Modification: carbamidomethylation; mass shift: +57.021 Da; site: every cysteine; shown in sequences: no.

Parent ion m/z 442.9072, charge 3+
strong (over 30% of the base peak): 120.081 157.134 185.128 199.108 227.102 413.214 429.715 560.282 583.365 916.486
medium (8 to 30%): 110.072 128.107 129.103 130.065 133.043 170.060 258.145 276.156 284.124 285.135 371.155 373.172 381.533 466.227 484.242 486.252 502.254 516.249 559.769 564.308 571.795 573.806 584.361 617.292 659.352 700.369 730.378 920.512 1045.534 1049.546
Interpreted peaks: immonium H 110.072 | immonium F 120.081 | y1-H2O+ 129.103 | a2+ 157.134 | b2+ 185.128 | internal-PE-CO 199.108 | internal-PE 227.102 | y2-H2O+ 258.145 | y2+ 276.156 | internal-PEG 284.124 | internal-FH 285.135 | internal-PEGS 371.155 | y10+++ 381.533 | y3+ 413.214 | internal-PEGSL 484.242 | y4+ 560.282 | y10++ 571.795 | y5+ 659.352 | y8+ 916.486 | y9+ 1045.534
Likeliest peptide: IAPEGSLVFHEK
Match probability: 99%
Modifications: none
Protein match: Phosphatidylinositol transfer protein beta isoform (PITPNB, P48739)
Residues: 75-86
Taxon: Homo sapiens
Precursor neutral mass: 1325.700 Da

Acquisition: The sample was prepared from Homo sapiens. Fragmentation mode: HCD.